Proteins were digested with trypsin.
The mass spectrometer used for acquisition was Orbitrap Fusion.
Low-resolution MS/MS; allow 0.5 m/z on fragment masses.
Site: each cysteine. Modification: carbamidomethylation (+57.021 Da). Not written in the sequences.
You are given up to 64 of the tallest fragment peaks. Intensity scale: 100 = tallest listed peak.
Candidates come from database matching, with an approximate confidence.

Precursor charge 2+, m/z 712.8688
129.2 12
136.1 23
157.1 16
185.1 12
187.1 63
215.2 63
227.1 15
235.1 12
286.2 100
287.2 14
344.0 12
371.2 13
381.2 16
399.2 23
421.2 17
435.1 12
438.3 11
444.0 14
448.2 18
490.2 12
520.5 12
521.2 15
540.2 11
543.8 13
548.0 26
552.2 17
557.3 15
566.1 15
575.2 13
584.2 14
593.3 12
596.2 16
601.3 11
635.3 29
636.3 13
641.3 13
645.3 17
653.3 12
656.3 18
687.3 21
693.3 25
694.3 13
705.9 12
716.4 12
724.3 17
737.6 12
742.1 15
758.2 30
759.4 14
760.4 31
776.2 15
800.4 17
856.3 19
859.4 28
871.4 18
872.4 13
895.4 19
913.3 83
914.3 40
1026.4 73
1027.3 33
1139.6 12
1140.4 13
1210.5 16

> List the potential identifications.
TIAIIGYGSQGHAH
Reliability: 99%

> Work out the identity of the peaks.
136.1 imm. Y, 187.1 a2, 215.2 b2, 227.1 y2, 286.2 b3, 371.2 a4, 381.2 b4-H2O, 399.2 b4, 421.2 y4, 636.3 y6, 693.3 y7, 694.3 y7+i, 856.3 y8, 895.4 y9-H2O, 913.3 y9, 914.3 y9+i, 1026.4 y10, 1027.3 y10+i, 1139.6 y11, 1210.5 y12

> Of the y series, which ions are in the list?
y2, y4, y6, y7, y8, y9, y10, y11 and y12.

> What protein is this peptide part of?
Ketol-acid reductoisomerase (NADP(+)) (ilvC, Q10WP7), residues 19 to 32.

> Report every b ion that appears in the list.
b2, b3 and b4.

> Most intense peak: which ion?
The m/z 286.2 peak is b3, meaning the first 3 residues (TIA), charge 1+.